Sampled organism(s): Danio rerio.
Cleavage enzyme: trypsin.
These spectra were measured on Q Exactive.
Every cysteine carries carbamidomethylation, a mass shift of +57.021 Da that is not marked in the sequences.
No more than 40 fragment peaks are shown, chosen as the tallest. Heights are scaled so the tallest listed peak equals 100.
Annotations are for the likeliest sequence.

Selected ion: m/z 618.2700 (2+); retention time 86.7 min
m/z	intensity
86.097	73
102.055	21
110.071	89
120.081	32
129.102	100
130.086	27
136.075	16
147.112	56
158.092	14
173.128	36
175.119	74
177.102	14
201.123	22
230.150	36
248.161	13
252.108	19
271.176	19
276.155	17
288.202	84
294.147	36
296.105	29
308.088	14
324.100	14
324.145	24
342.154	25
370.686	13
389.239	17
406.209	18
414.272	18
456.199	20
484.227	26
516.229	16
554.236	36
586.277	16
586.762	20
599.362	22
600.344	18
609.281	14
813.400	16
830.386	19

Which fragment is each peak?
147.112 y1 +K, 294.147 y2 +M[+15.9949], 516.229 y8^2, 342.154 b3 +GFH, 456.199 b4 +N, 129.102 y1-H2O, 130.086 y1-NH3, 230.150 y2-CH4SO, 830.386 y7-CH4SO, 484.227 y8-CH4SO^2, 324.145 b3-H2O, 177.102 a2, 86.097 immonium L/I, 102.055 immonium E, 110.071 immonium H, 120.081 immonium F

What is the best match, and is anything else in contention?
GFHNIEEDM[+15.9949]K
Certainty: 0.99

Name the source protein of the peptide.
Calsequestrin (casq1b, F6P0J3), residues 172 to 181.